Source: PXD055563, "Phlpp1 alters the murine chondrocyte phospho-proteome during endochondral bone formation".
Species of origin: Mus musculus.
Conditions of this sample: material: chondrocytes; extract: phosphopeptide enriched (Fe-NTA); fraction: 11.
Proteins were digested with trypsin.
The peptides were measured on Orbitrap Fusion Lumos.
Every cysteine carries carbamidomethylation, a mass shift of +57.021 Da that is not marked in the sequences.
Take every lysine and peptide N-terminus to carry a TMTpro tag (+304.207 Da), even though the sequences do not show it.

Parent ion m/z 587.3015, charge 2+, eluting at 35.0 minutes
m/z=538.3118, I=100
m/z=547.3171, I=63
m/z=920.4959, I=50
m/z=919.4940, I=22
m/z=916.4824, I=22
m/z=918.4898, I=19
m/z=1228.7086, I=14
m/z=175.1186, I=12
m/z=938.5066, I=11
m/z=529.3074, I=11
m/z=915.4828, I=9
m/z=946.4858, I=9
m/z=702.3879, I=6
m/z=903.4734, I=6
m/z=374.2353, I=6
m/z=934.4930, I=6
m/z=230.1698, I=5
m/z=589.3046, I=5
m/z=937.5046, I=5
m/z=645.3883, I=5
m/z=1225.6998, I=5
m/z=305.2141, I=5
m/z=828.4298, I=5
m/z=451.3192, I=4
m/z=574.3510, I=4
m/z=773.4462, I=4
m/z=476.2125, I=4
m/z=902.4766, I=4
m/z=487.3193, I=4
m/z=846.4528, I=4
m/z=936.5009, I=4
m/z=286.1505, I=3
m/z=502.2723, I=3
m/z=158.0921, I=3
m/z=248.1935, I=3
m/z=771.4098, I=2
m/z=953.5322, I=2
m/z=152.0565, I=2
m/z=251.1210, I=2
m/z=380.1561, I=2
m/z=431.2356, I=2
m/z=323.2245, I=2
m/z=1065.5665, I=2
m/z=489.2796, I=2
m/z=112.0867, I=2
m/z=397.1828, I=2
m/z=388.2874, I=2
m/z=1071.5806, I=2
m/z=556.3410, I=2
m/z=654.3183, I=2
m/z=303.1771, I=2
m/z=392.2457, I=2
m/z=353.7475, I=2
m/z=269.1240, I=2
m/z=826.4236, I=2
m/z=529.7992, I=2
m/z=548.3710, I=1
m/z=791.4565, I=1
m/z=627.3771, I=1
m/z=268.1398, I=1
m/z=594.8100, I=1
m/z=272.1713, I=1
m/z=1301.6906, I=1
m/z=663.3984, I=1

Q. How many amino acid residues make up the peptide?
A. A total of 7 residues.

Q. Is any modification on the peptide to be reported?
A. Yes, the following: phosphorylation on S1.

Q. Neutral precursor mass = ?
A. Neutral mass: 1172.588 Da; formula: (m/z − 1.00728) × 2.

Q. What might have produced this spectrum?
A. S[Phospho]ISAQQR, very high

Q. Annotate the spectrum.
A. R-NH3 immonium at 112.0867, y1-NH3 at 158.0921, y1 at 175.1186, y2-NH3 at 286.1505, y2 at 303.1771, intact tag at 305.2141, y3 at 431.2356, b2-H3PO4 at 487.3193, y4 at 502.2723, precursor-H3PO4^2+ at 538.3118, b3-H3PO4 at 574.3510, y5 at 589.3046, b4-H3PO4 at 645.3883, b3-H2O at 654.3183, y6 at 702.3879, b5-H3PO4 at 773.4462